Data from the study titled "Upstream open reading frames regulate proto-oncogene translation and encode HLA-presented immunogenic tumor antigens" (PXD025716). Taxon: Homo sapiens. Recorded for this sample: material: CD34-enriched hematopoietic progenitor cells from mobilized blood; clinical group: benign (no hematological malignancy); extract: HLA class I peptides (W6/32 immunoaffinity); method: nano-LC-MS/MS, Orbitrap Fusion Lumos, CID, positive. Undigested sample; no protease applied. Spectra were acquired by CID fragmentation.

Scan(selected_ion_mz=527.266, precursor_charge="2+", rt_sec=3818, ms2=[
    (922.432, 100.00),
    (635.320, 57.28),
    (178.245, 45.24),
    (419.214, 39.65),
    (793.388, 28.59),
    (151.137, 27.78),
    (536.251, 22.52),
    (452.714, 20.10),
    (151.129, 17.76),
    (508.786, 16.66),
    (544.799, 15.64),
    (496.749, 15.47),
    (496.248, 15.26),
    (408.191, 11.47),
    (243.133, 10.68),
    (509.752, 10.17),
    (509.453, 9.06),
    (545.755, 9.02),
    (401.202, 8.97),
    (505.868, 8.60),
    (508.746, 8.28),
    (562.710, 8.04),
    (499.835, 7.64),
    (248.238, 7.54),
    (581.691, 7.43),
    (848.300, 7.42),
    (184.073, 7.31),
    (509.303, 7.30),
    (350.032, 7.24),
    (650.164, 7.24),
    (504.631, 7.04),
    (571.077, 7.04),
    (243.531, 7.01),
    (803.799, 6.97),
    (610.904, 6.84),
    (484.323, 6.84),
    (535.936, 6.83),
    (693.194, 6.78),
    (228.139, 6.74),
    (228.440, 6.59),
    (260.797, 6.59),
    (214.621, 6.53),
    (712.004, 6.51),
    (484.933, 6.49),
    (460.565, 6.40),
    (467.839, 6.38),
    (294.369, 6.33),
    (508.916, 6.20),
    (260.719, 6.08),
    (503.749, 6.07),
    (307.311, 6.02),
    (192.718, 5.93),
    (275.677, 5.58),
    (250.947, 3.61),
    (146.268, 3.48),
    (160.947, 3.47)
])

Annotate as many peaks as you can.
| m/z | ion |
|---|---|
| 419.214 | y4 |
| 408.191 | b3 |
| 536.251 | b4 |
| 635.320 | b5 |
| 793.388 | b7 |
| 922.432 | b8 |
| 243.133 | y2-H2O |
| 401.202 | y4-H2O |

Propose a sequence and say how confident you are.
1. FPYQVGTEL [0.99]

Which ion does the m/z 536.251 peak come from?
m/z 536.251 represents b4, namely the first 4 residues (FPYQ), charge 1+.